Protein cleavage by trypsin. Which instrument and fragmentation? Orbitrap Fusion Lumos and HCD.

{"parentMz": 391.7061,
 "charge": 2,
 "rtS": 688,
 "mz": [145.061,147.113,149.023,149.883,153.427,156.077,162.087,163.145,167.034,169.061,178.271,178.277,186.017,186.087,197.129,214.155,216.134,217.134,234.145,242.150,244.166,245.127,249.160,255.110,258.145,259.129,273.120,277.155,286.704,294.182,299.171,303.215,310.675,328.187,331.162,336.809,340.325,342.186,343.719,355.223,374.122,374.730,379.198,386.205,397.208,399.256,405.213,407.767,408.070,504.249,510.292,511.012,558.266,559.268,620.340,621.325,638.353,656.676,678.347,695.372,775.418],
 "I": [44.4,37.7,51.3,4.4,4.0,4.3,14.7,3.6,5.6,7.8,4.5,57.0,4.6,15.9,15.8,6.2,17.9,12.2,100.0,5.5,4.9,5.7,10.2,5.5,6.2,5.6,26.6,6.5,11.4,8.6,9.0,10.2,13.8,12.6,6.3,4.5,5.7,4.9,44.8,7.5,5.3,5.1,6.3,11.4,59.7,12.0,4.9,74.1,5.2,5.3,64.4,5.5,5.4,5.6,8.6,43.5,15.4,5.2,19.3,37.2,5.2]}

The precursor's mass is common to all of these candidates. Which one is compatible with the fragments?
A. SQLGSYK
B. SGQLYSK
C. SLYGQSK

The peptide is SGQLYSK (B). Compare the matched b and y ions: 4 for A, 9 for B and 3 for C.

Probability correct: 0.99
Assigned peaks: [(145.061, "b2"), (147.113, "y1"), (186.087, "internal-GQ"), (214.155, "internal-QL-CO"), (216.134, "y2-H2O"), (234.145, "y2"), (242.150, "internal-QL"), (245.127, "a3"), (249.160, "internal-LY-CO"), (255.110, "b3-H2O"), (273.120, "b3"), (277.155, "internal-LY"), (299.171, "internal-GQL"), (310.675, "y5-H2O++"), (379.198, "y3-H2O"), (386.205, "b4"), (397.208, "y3"), (405.213, "internal-QLY"), (510.292, "y4"), (620.340, "y5-H2O"), (621.325, "y5-NH3"), (638.353, "y5"), (678.347, "y6-NH3"), (695.372, "y6")]